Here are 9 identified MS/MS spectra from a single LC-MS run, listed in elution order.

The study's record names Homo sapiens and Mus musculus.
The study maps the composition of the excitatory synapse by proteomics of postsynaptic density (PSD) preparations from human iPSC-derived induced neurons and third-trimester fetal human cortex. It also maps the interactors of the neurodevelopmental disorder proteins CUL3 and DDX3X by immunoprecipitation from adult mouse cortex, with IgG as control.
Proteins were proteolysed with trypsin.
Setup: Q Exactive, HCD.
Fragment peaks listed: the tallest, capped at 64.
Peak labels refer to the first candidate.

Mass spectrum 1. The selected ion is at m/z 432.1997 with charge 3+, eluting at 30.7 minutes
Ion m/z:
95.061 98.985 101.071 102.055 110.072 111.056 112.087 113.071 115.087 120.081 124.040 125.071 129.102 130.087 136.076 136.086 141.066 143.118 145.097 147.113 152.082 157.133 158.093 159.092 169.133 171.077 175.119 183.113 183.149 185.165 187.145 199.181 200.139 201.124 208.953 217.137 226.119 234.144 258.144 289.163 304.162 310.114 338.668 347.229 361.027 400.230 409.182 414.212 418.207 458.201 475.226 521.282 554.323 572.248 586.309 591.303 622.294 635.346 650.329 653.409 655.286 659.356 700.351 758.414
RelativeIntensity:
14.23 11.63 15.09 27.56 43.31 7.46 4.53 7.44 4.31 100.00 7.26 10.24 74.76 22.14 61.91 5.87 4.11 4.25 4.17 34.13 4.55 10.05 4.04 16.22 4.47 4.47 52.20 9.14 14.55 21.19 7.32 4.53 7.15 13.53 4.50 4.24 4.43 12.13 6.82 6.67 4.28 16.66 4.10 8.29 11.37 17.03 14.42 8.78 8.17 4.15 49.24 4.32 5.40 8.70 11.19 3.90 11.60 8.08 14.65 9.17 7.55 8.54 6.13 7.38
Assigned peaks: 175.12 (y1), 418.21 (y3), 475.23 (y4), 622.29 (y5), 310.11 (b3), 409.18 (b4), 572.25 (b5), 158.09 (y1-NH3), 458.20 (y4-NH3), 655.29 (b6-H2O), 101.07 (immonium Q), 110.07 (immonium H), 112.09 (immonium R-NH3), 120.08 (immonium F), 136.08 (immonium Y)
Candidates:
  DGHVYTFGQDR [very high, 99%]
Modifications: none
Calculated mass: 1293.5738 Da
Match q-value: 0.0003
Measured neutral mass: 1293.577 Da

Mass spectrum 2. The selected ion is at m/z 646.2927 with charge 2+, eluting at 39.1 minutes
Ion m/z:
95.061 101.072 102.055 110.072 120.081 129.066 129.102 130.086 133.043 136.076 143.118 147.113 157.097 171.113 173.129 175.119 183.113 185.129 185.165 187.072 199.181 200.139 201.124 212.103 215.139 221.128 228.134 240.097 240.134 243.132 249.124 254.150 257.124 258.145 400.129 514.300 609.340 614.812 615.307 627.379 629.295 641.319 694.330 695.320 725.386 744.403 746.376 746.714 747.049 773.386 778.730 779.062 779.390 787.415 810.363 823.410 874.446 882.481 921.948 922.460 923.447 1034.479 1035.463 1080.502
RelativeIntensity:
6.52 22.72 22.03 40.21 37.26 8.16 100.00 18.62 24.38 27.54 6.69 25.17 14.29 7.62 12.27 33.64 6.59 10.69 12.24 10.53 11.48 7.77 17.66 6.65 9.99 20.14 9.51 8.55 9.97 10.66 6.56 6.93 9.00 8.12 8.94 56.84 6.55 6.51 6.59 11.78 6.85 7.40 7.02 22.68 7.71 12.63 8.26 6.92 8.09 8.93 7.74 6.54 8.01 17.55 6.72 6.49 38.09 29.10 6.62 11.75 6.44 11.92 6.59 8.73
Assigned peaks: 175.12 (y1), 514.30 (y4), 627.38 (y5), 787.42 (y6), 874.45 (y7), 1034.48 (y8), 187.07 (b2), 240.10 (b3-H2O), 400.13 (b4-H2O), 102.06 (a1), 133.04 (immonium C(cam))
Candidates:
  EGAC(cam)SC(cam)LPLER [very high, 99%]
Modifications: carbamidomethylation on C4 and carbamidomethylation on C6
Calculated mass: 1290.5697 Da
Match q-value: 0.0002
Protein match: Serine/threonine-protein kinase LMTK3 (LMTK3, Q96Q04)
Species: Homo sapiens
Measured neutral mass: 1290.571 Da

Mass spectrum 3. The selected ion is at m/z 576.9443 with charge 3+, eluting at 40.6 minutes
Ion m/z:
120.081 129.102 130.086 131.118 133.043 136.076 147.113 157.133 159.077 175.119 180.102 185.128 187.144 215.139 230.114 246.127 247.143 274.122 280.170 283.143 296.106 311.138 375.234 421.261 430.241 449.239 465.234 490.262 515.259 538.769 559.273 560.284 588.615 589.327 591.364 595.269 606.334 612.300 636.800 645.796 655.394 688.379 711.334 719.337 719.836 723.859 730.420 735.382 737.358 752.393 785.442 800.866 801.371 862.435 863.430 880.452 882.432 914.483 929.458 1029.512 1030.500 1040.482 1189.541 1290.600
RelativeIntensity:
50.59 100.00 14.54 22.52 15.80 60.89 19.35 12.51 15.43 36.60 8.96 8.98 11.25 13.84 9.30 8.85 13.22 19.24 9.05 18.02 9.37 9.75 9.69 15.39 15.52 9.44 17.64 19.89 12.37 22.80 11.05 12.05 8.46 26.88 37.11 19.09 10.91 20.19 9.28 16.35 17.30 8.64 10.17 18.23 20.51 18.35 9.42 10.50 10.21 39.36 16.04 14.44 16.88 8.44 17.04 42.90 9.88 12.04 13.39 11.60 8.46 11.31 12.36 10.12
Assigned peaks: 175.12 (y1), 421.26 (y3), 591.36 (y5), 785.44 (y7), 914.48 (y8), 1029.51 (y9), 515.26 (y9++), 1189.54 (y10), 595.27 (y10++), 1290.60 (y11), 645.80 (y11++), 719.34 (y12++), 800.87 (y13++), 449.24 (y8-NH3++), 636.80 (y11-H2O++), 120.08 (immonium F), 133.04 (immonium C(cam)), 136.08 (immonium Y), 719.84 (y12++ isotope), 801.37 (y13++ isotope)
Candidates:
  KYFTC(cam)DEGHGIFVR [very high, 99%]
Modifications: carbamidomethylation on C5
Calculated mass: 1727.8090 Da
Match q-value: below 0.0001
Measured neutral mass: 1727.811 Da

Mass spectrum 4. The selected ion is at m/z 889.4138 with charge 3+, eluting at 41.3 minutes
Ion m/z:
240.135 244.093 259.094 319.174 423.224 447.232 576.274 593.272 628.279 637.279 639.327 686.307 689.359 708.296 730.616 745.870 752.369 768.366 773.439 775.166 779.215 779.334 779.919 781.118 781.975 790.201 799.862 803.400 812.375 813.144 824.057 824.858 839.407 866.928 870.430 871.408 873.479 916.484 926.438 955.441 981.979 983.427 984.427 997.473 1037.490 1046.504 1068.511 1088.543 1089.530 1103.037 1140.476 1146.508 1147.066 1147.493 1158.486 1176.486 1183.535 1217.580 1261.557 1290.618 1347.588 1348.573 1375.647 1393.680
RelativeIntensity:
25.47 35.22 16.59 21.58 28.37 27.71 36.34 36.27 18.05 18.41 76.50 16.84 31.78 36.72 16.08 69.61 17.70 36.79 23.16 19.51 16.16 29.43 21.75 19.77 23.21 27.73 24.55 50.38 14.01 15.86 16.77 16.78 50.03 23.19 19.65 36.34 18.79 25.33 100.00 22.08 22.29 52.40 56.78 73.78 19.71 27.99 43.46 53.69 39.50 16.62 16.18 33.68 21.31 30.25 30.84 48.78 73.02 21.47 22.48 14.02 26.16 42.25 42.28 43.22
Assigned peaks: 639.33 (y5), 768.37 (y6), 839.41 (y7), 926.44 (y8), 997.47 (y9), 1068.51 (y10), 1183.54 (y11), 1393.68 (y13), 745.87 (y14++), 1176.49 (b11), 637.28 (b12++), 799.86 (b15++), 240.14 (b2-H2O), 984.43 (b9-H2O), 1158.49 (b11-H2O), 628.28 (b12-H2O++), 423.22 (int(PPID))
Candidates:
  EKTATC(cam)HSSSSPPIDAASAEPYGFR [high, 90%]
Modifications: carbamidomethylation on C6
Calculated mass: 2665.2078 Da
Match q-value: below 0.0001
Protein match: Microtubule-associated protein 1B (MAP1B, P46821)
Species: Homo sapiens
Measured neutral mass: 2665.220 Da
Further peaks fit a co-eluting peptide: GGEESLETEKTQGTEGDLNLEQGSR, charge 3, m/z 888.75; its peaks: 244.09 (b3), 319.17 (y3), 447.23 (y4), 576.27 (y5), 689.36 (y6), 803.40 (y7), 916.48 (y8), 1217.58 (y11), 1375.65 (y13)

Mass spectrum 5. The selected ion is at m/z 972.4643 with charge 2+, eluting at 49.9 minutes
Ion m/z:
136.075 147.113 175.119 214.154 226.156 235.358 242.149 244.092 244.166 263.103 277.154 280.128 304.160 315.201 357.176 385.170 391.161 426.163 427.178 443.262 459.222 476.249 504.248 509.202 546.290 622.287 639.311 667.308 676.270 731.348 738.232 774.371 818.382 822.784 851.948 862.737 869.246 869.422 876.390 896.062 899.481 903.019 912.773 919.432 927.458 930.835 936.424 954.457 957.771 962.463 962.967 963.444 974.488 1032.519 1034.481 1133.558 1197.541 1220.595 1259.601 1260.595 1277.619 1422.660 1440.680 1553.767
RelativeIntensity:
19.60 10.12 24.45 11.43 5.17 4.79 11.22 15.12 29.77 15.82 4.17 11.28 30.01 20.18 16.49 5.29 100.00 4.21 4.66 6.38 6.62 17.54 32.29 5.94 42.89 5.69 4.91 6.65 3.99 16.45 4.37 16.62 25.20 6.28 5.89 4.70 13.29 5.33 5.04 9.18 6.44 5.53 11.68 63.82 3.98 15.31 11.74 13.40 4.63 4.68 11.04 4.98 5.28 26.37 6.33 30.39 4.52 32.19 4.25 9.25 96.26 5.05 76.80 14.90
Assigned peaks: 147.11 (y1), 244.17 (y2), 315.20 (y3), 443.26 (y4), 731.35 (y6), 818.38 (y7), 919.43 (y8), 1032.52 (y9), 1133.56 (y10), 1220.60 (y11), 1277.62 (y12), 639.31 (y12++), 1440.68 (y13), 1553.77 (y14), 263.10 (b2), 391.16 (b3), 504.25 (b4), 667.31 (b5), 226.16 (y2-H2O), 1259.60 (y12-H2O), 1260.60 (y12-NH3), 1422.66 (y13-H2O), 476.25 (a4), 214.15 (int(QL-CO)), 242.15 (int(QL)), 244.09 (int(DQ)), 277.15 (int(LY)), 357.18 (int(DQL)), 136.08 (immonium Y)
Candidates:
  FDQLYGSTITSC(cam)QQAPK [very high, 99%]
Modifications: carbamidomethylation on C12
Calculated mass: 1942.9095 Da
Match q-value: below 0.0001
Protein match: Teneurin-4 (TENM4, Q6N022)
Species: Homo sapiens
Measured neutral mass: 1942.914 Da

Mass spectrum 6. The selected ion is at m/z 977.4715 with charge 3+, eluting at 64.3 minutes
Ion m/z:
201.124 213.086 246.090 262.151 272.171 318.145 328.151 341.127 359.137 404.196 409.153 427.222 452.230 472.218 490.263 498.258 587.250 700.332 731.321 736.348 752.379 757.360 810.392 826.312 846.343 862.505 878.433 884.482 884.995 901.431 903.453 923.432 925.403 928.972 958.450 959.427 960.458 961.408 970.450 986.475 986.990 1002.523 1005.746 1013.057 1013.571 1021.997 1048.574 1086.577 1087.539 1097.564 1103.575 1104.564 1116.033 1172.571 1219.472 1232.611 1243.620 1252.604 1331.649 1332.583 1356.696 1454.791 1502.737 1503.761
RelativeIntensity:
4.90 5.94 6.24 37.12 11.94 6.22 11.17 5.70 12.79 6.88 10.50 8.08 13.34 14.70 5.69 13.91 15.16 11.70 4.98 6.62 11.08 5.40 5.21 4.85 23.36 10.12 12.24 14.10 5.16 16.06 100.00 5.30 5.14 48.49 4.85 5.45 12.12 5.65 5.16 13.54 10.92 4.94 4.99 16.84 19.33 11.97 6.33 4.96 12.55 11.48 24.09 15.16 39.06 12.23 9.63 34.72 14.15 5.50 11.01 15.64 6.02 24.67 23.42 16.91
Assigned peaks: 262.15 (y2), 903.45 (y8), 452.23 (y8++), 1002.52 (y9), 1103.58 (y10), 1232.61 (y11), 1502.74 (y14), 928.97 (y18++), 986.48 (y19++), 1022.00 (y20++), 1087.54 (y21++), 1116.03 (y22++), 1172.57 (y23++), 1252.60 (y24++), 901.43 (y26+++), 427.22 (b4), 587.25 (b5), 700.33 (b6), 757.36 (b7), 959.43 (b9), 201.12 (a2), 213.09 (int(DP)), 341.13 (int(PTC(cam)-H2O)), 359.14 (int(PTC(cam)))
Candidates:
  LDPTC(cam)LGMADPASVGNVETVPATKEDSR [high, 90%]
Modifications: carbamidomethylation on C5
Calculated mass: 2929.3797 Da
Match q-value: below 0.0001
Protein match: G protein-regulated inducer of neurite outgrowth 1 (GPRIN1, Q7Z2K8)
Species: Homo sapiens
Measured neutral mass: 2929.393 Da

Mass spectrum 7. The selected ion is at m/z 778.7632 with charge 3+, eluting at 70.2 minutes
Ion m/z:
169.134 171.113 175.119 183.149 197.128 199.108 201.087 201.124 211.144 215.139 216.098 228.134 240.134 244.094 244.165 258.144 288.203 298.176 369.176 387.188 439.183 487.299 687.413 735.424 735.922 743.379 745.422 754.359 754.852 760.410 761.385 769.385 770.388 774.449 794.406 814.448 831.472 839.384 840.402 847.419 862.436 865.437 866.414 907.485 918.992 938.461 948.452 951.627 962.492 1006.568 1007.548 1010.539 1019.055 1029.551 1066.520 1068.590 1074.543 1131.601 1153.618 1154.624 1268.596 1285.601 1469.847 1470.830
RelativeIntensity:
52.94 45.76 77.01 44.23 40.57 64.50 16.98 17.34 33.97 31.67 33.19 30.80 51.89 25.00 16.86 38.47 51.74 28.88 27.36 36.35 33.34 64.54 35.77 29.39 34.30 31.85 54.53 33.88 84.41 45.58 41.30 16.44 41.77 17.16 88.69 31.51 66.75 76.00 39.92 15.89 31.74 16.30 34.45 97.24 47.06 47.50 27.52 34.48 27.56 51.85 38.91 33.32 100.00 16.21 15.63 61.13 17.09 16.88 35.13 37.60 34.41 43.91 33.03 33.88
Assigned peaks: 1131.60 (y9), 1469.85 (y12), 735.42 (y12++), 918.99 (y15++), 1019.06 (y17++), 1068.59 (y18++), 199.11 (b2), 298.18 (b3), 865.44 (b8), 962.49 (b9), 258.14 (y2-H2O), 1010.54 (y17-NH3++), 847.42 (b8-H2O), 171.11 (a2), 735.92 (y12++ isotope)
Candidates:
  TPVSITEHPKINEWLTLVEK [high, 90%]
Modifications: none
Calculated mass: 2333.2631 Da
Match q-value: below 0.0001
Measured neutral mass: 2333.268 Da

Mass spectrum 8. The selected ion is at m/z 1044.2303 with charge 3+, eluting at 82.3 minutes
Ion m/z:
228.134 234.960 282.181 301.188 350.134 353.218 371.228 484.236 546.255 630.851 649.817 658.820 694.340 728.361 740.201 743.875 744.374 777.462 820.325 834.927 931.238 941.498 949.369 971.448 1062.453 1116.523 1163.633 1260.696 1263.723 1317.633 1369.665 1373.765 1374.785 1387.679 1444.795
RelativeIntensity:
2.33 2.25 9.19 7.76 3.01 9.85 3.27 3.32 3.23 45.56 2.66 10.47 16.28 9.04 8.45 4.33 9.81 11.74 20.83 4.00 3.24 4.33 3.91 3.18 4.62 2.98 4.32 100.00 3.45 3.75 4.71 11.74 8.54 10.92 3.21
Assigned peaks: 777.46 (y7), 1163.63 (y11), 1260.70 (y12), 630.85 (y12++), 1373.77 (y13), 1444.80 (y14), 371.23 (b4), 941.50 (b10), 1387.68 (b14), 282.18 (b3-H2O), 353.22 (b4-H2O), 1369.67 (b14-H2O), 350.13 (int(DYA)), 546.26 (int(PDYAV))
Candidates:
  VISAPVSDATPDYAVVTALPPTSTPPTPPLR [high, 90%]
Modifications: none
Calculated mass: 3129.6598 Da
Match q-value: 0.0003
Protein match: Protein enabled homolog (Enah, Q03173)
Species: Mus musculus
Measured neutral mass: 3129.669 Da

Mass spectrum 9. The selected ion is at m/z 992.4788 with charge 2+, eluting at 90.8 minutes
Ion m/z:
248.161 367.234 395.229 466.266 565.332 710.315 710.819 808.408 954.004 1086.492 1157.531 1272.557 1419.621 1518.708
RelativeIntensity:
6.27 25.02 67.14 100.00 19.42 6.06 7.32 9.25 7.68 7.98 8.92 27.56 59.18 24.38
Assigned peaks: 248.16 (y2), 808.41 (y7), 1086.49 (y9), 1157.53 (y10), 1272.56 (y11), 1419.62 (y12), 710.32 (y12++), 1518.71 (y13), 395.23 (b4), 466.27 (b5), 565.33 (b6), 367.23 (a4), 710.82 (y12++ isotope)
Candidates:
  (pyro)-QGLLAVFDAYDTSDKETK [high, 90%]
Modifications: cyclisation to pyroglutamate on the N-terminus
Calculated mass: 1982.9473 Da
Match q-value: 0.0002
Protein match: Laminin subunit alpha-1 (Lama1, P19137)
Species: Mus musculus
Measured neutral mass: 1982.943 Da